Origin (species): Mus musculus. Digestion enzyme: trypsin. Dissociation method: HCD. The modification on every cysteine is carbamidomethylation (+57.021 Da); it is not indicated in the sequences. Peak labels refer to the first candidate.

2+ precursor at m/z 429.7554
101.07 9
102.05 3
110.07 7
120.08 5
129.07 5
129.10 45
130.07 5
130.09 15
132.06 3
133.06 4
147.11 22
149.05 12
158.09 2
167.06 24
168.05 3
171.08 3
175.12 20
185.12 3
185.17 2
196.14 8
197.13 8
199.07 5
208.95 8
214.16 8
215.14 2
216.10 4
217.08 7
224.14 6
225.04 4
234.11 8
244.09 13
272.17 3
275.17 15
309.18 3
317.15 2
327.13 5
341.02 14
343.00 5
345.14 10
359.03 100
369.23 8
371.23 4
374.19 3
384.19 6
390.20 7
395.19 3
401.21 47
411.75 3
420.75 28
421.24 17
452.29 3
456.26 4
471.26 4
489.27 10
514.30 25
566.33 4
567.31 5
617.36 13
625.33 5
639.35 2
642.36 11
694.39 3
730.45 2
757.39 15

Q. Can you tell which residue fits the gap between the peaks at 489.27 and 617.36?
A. The residue mass of lysine (K) is 128.09, which matches the gap of 128.09.

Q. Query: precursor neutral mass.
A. With 1.00728 as the proton mass, (m/z − 1.00728) × 2 = 857.496 Da.

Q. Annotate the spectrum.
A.
ion	m/z
y1	147.11
y3	275.17
y4	390.20
y5	489.27
y6	617.36
y6²⁺	309.18
y7	730.45
y1-H2O	129.10
y1-NH3	130.09
y5-H2O	471.26
b2-H2O	224.14
b4-NH3	452.29
b5-H2O	566.33
b5-NH3	567.31
b7-H2O	694.39
a1	101.07
a2	214.16
prec-H2O²⁺	420.75
prec-NH3²⁺	421.24
int. DGA	244.09

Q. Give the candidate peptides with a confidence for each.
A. QLKVDGAK (0.99)

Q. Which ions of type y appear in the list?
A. y1, y3, y4, y5, y6 and y7.

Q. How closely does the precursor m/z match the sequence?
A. m/z (calc) = 429.7558; error = -1.0 ppm.